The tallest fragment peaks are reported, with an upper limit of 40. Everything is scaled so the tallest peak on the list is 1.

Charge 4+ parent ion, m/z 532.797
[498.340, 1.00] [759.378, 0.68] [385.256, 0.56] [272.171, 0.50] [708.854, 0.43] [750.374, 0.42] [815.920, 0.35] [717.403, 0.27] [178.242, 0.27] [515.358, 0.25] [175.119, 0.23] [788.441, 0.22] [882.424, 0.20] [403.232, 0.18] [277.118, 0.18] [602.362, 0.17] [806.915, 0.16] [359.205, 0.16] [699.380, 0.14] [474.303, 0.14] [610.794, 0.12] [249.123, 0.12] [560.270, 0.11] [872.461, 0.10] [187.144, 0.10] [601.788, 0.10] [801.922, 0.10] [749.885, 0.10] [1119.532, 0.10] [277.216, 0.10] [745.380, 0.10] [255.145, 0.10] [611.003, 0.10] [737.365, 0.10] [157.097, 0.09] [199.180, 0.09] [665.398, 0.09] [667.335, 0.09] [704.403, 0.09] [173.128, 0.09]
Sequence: SPLPWQHRLEGDTLIIPR
Match probability: 90%
Runners-up: none
Molecular formula: C97H154N28O26; Monoisotopic mass: 2127.1589 Da; Cleavages seen: 7 of 17; Residues whose order the peaks leave open: S1-L3, P4-D12
Peak identities:
[498.340, 1.00] [y4] [759.378, 0.68] [b13 2+] [385.256, 0.56] [y3] [272.171, 0.50] [y2] [708.854, 0.43] [b12 2+] [750.374, 0.42] [b13-H2O 2+] [815.920, 0.35] [b14 2+] [717.403, 0.27] [?] [178.242, 0.27] [?] [515.358, 0.25] [?] [175.119, 0.23] [y1] [788.441, 0.22] [?] [882.424, 0.20] [?] [403.232, 0.18] [?] [277.118, 0.18] [?] [602.362, 0.17] [?] [806.915, 0.16] [b14-H2O 2+] [359.205, 0.16] [?] [699.380, 0.14] [?] [474.303, 0.14] [?] [610.794, 0.12] [?] [249.123, 0.12] [?] [560.270, 0.11] [?] [872.461, 0.10] [b15 2+] [187.144, 0.10] [?] [601.788, 0.10] [?] [801.922, 0.10] [?] [749.885, 0.10] [?] [1119.532, 0.10] [?] [277.216, 0.10] [?] [745.380, 0.10] [?] [255.145, 0.10] [y2-NH3] [611.003, 0.10] [y15 3+] [737.365, 0.10] [?] [157.097, 0.09] [a2] [199.180, 0.09] [?] [665.398, 0.09] [?] [667.335, 0.09] [?] [704.403, 0.09] [?] [173.128, 0.09] [?]

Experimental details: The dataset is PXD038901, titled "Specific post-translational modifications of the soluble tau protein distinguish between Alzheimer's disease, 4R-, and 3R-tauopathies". Organism(s): Homo sapiens. Conditions of this sample: material: post mortem brain cortex. Digestion was done with trypsin. Fragmentation was carried out by HCD, with Orbitrap Fusion Lumos as the instrument.